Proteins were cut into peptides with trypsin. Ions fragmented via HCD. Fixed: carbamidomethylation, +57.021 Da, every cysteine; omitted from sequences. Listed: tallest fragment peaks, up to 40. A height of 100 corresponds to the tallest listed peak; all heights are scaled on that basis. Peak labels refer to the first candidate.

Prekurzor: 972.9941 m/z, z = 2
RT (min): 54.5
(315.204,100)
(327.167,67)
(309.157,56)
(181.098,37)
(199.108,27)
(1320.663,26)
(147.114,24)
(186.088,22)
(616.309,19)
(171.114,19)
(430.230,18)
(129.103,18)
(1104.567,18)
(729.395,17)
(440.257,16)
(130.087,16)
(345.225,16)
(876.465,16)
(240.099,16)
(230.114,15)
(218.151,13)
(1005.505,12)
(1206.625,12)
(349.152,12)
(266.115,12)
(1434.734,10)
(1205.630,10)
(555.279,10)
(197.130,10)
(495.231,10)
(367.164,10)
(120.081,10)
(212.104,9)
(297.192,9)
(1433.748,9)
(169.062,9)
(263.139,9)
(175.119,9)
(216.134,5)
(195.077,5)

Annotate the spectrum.
120.08,F immonium
129.10,y(1)-H2O
130.09,y(1)-NH3
147.11,y(1)
169.06,b(2)-NH3
171.11,int. PT-CO
181.10,int. PT-H2O
186.09,b(2)
199.11,int. PT
212.10,int. NP
218.15,y(2)
230.11,int. TQ
266.12,b(3)-NH3
297.19,y(3)-H2O
309.16,int. PTQ-H2O
315.20,y(3)
327.17,int. PTQ
367.16,b(4)-NH3
430.23,y(4)
555.28,int. PTQLN[+0.9840]
616.31,y(5)
729.40,y(6)
876.47,y(7)
1005.51,y(8)
1104.57,y(9)
1205.63,y(10)
1206.63,y(10)+i
1320.66,y(11)
1433.75,y(12)

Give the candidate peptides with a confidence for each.
ANPTQLN[+0.9840]TVEFLWDPAK, probability 98%

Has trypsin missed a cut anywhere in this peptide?
Zero.